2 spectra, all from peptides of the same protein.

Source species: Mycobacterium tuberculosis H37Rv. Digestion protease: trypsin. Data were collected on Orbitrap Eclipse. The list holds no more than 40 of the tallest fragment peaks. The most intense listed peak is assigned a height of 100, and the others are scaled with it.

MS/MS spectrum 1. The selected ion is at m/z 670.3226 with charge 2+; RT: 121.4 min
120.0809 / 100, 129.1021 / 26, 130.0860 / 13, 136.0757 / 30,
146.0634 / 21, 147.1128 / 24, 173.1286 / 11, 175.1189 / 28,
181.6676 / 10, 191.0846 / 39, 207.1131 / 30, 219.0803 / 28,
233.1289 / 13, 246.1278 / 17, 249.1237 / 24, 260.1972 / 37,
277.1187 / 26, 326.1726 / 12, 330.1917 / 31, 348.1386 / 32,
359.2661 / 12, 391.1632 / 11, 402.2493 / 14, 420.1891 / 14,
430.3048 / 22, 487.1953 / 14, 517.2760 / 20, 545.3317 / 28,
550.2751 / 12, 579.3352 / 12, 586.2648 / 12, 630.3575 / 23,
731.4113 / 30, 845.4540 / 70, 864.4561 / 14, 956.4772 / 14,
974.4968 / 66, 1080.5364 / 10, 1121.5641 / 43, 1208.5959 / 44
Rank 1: MSFENWDAVLK (0.99)
Annotated peaks:
147.11	y1
260.20	y2
359.27	y3
430.30	y4
545.33	y5
731.41	y6
845.45	y7
974.50	y8
1121.56	y9
1208.60	y10
219.08	b2
129.10	y1-H2O
130.09	y1-NH3
956.48	y8-H2O
348.14	b3-H2O
191.08	a2
249.12	int. FE-CO
277.12	int. FE
391.16	int. FEN
487.20	int. NWDA
120.08	immonium F

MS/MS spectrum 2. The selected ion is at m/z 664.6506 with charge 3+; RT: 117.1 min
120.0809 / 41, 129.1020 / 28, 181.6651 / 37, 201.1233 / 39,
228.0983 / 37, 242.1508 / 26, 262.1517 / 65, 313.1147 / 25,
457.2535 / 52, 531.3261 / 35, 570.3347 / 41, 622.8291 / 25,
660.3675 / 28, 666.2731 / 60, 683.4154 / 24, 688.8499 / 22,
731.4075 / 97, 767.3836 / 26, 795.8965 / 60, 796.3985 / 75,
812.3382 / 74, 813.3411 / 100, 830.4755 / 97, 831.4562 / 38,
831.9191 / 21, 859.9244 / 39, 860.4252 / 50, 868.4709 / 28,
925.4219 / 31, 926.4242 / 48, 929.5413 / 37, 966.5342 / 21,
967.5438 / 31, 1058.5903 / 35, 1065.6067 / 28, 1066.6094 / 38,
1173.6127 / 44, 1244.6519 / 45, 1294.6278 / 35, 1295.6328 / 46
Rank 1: DGTGAGSAMADEVVAEIRDK (0.99)
Annotated peaks:
531.33	y4
660.37	y5
731.41	y6
830.48	y7
929.54	y8
1058.59	y9
1173.61	y10
1244.65	y11
622.83	y11^2
767.38	y14^2
795.90	y15^2
859.92	y17^2
129.10	y1-H2O
313.11	b4-H2O
796.40	y15^2 M+1
860.43	y17^2 M+1
Probable second peptide in the scan: AGLAAGQKPTAVIFGC[+57.0215]ADSR, charge 3, m/z 664.01; its peaks: b3 242.15, y2 262.15, y7 812.34, y8 925.42, b11 966.53, b12 1065.61

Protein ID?
Putative short-chain type dehydrogenase/reductase Rv0148 (Rv0148, P96825).

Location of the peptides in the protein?
DGTGAGSAMADEVVAEIRDK (43-62), MSFENWDAVLK (111-121).

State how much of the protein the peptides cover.
31 of 286 residues, which is 11%.